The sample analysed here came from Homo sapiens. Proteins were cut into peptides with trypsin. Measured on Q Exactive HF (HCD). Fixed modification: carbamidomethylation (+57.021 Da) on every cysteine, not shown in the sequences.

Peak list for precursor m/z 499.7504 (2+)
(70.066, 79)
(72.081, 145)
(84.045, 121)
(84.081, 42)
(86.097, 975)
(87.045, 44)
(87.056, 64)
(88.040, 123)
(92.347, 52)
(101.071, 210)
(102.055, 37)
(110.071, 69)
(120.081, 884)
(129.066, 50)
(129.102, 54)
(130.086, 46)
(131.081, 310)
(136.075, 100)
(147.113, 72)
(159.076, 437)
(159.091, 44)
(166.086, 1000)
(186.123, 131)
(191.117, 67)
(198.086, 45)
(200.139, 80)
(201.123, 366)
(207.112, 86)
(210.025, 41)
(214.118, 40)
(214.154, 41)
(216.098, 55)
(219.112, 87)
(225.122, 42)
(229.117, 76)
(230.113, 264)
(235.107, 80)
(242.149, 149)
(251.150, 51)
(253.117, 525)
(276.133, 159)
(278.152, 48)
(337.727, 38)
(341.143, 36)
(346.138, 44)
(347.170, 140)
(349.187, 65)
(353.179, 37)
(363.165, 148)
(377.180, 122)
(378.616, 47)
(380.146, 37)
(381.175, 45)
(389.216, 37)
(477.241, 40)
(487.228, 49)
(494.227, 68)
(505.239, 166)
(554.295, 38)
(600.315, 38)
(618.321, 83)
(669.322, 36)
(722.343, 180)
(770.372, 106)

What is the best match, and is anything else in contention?
SAAFQIQSF
Match confidence: 99%

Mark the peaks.
166.086 = y1, 253.117 = y2, 381.175 = y3, 159.076 = b2, 230.113 = b3, 377.180 = b4, 505.239 = b5, 618.321 = b6, 235.107 = y2-H2O, 363.165 = y3-H2O, 487.228 = b5-H2O, 600.315 = b6-H2O, 131.081 = a2, 349.187 = a4, 477.241 = a5, 191.117 = int(AF-CO), 198.086 = int(QS-H2O), 214.154 = int(QI-CO), 216.098 = int(QS), 219.112 = int(AF), 242.149 = int(QI), 276.133 = int(FQ), 347.170 = int(AFQ), 389.216 = int(FQI), 84.045 = imm Q-NH3, 86.097 = imm L/I, 101.071 = imm Q, 120.081 = imm F

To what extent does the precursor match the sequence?
The expected m/z is 499.7507, making the error -0.6 ppm.

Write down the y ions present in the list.
y1, y2 and y3.

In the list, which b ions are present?
b2, b3, b4, b5 and b6.